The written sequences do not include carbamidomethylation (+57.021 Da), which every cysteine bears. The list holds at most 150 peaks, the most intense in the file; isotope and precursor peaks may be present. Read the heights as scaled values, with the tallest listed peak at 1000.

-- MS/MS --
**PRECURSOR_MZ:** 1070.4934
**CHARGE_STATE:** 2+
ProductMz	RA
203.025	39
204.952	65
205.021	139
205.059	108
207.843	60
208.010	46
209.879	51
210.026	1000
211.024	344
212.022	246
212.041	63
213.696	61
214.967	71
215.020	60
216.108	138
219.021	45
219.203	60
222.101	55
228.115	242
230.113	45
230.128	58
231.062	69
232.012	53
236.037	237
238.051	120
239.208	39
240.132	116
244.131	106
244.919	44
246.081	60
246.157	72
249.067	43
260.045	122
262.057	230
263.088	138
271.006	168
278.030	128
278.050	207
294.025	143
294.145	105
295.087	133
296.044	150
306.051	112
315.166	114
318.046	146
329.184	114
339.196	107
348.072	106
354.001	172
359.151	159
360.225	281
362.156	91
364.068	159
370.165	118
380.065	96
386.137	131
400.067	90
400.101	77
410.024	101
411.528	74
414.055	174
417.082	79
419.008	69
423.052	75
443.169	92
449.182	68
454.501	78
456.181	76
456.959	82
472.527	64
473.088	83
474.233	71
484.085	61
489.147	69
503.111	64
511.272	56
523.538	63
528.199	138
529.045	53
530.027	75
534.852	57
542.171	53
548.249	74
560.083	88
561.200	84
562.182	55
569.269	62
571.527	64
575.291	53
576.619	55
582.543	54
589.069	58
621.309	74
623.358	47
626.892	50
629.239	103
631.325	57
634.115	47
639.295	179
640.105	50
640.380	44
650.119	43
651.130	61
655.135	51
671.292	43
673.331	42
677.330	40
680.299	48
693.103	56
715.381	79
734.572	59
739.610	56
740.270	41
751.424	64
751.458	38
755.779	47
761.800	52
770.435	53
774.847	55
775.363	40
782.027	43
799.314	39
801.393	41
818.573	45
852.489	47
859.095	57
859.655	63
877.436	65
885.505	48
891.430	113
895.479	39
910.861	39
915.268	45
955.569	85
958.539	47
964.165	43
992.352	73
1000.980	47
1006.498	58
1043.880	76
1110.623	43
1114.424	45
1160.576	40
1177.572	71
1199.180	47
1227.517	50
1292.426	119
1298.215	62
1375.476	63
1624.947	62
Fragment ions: 246.16 (y2 +AR) | 799.31 (y6) | 1114.42 (y8 +EW) | 1227.52 (y9 +I) | 315.17 (b3 +SQV) | 575.29 (b5 +PY) | 774.85 (y12-NH3^2) | 895.48 (b8-H2O)
Putative peptide: SQVPYPQIIEWYDCDAR 60%; or none of these 40%

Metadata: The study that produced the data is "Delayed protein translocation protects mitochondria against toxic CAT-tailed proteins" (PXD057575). The origin of the sample is Saccharomyces cerevisiae. Recorded for this sample: material: cells; treatment: GFP-Trap pull-down of NS-mtGFP; medium: SLac-Ura with 0.5% galactose; time: 20 h growth; extract: on-bead tryptic digest. Digestion of the proteins employed trypsin. Source instrument: impact II. Fragments with a clear isotope pattern were recalculated as singly charged ions.